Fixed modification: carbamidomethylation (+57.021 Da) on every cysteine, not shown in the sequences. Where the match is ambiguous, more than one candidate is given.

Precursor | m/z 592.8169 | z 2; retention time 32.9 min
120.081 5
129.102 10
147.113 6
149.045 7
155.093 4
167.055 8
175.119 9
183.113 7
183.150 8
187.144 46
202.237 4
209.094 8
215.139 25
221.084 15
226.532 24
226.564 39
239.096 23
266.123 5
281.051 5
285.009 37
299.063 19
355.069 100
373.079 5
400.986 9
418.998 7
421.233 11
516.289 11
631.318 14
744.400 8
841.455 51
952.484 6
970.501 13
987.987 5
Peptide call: TLEPIDQNVR
Assignment confidence: 0.99
Mods: none | Theoretical neutral mass: 1183.6197 Da | Precursor mass error: -0.4 ppm | Explained intensity: 35% | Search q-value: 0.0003 | Protein match: CNH-domain-containing protein (FOMPIDRAFT_1142932, S8EEJ6) | Location: 756-765 | Precursor neutral mass: 1183.619 Da
Peak annotations:
ion	m/z
y1	175.119
a2	187.144
b2	215.139
y7^2	421.233
y4	516.289
y5	631.318
y6	744.400
y7	841.455
y8-H2O	952.484
y8	970.501

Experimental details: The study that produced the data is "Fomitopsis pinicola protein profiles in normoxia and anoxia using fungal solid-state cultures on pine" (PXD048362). The origin of the sample is Fomitopsis pinicola. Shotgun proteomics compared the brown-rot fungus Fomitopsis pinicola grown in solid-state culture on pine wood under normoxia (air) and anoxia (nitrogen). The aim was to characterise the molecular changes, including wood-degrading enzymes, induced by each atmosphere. The proteins had been digested by trypsin. Source instrument: Orbitrap Exploris 480.